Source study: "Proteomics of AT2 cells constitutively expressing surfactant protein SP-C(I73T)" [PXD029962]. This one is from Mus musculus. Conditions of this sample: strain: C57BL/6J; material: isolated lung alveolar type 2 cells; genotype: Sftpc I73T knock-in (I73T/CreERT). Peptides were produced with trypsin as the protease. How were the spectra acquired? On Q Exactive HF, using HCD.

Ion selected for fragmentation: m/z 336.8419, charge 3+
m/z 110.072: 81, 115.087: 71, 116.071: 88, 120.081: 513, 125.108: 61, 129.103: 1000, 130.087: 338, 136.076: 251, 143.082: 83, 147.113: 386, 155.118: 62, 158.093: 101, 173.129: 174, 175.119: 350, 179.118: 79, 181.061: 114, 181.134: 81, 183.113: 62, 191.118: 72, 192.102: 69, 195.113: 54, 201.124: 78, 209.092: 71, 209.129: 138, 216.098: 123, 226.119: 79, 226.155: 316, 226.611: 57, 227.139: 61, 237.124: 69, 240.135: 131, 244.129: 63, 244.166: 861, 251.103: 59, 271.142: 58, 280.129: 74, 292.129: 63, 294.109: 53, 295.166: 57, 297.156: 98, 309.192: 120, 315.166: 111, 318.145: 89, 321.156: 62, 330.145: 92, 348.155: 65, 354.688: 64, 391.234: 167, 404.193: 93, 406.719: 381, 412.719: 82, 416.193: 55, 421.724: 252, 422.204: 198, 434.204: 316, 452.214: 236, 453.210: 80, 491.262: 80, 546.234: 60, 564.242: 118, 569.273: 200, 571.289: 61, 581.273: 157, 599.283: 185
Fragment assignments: 175.12 -> y1 +R | 453.21 -> y3 +DY | 581.27 -> y4 +Q | 244.13 -> b2 +DK | 315.17 -> b3 +A | 158.09 -> y1-NH3 | 321.16 -> y2-NH3 | 564.24 -> y4-NH3 | 226.12 -> b2-H2O | 297.16 -> b3-H2O | 136.08 -> imm. Y
Best match: DKALQDYR [0.80] / KDALESAM(ox)K [0.15]
Another sequence also explains some of the peaks.